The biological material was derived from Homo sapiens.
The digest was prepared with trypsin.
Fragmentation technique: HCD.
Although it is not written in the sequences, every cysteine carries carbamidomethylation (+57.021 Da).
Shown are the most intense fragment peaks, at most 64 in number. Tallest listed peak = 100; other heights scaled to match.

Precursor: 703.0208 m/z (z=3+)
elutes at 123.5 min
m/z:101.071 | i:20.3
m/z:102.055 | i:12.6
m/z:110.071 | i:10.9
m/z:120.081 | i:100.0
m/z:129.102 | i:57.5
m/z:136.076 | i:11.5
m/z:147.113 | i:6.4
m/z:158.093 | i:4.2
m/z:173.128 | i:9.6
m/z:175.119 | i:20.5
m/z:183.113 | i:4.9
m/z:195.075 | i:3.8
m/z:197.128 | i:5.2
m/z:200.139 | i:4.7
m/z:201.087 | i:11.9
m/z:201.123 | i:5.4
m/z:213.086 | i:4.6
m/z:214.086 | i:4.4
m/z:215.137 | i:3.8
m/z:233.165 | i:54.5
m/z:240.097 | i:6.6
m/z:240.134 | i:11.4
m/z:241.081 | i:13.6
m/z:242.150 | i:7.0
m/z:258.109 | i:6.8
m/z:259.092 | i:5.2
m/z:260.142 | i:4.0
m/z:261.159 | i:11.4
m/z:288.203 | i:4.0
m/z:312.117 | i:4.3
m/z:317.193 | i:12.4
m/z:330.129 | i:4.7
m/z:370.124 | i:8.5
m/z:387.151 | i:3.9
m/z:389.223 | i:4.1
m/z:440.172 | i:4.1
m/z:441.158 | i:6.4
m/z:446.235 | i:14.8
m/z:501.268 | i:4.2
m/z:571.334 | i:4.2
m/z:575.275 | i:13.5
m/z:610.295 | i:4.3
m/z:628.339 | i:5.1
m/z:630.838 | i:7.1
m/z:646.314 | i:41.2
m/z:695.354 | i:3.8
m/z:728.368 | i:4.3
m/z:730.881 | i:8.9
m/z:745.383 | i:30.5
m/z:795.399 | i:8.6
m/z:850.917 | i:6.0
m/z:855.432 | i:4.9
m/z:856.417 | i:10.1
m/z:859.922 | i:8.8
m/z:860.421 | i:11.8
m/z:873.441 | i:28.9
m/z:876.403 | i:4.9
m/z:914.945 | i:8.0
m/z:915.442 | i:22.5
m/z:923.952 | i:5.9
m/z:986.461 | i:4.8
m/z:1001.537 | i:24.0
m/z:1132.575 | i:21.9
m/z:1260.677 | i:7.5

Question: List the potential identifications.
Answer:
1. FLQEEAEKMKQVAEEAAR | 99%

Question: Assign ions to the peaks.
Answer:
120.081	immonium F
233.165	a2
646.314	y6
745.383	y7
873.441	y8
1001.537	y9
915.442	y16-NH3²⁺
1132.575	y10
175.119	y1
101.071	immonium Q
446.235	y4
241.081	int(EE-H2O)
575.275	y5
102.055	immonium E
317.193	y3
201.087	int(EA)
860.421	y15²⁺+i
261.159	b2
856.417	y8-NH3
730.881	y13²⁺
859.922	y15²⁺
795.399	y14²⁺
914.945	y16-H2O²⁺
1260.677	y11
630.838	y11²⁺
242.150	int(LQ)
258.109	int(QE)
240.097	int(QE-H2O)
850.917	y15-H2O²⁺
923.952	y16²⁺
259.092	int(EE)
855.432	y8-H2O
330.129	int(EEA)
312.117	int(EEA-H2O)
158.093	y1-NH3
501.268	y9²⁺
260.142	int(KM)
387.151	int(QEE)
695.354	y12²⁺

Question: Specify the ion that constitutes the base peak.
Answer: m/z 120.081 is due to immonium F, that is, the immonium ion of phenylalanine.

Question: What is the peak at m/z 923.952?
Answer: The annotation at m/z 923.952 is y16²⁺, which stands for the last 16 residues (QEEAEKMKQVAEEAAR), charge 2+.

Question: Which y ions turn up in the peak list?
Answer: y1, y3, y4, y5, y6, y7, y8, y9, y10, y11, y12, y13, y14, y15 and y16.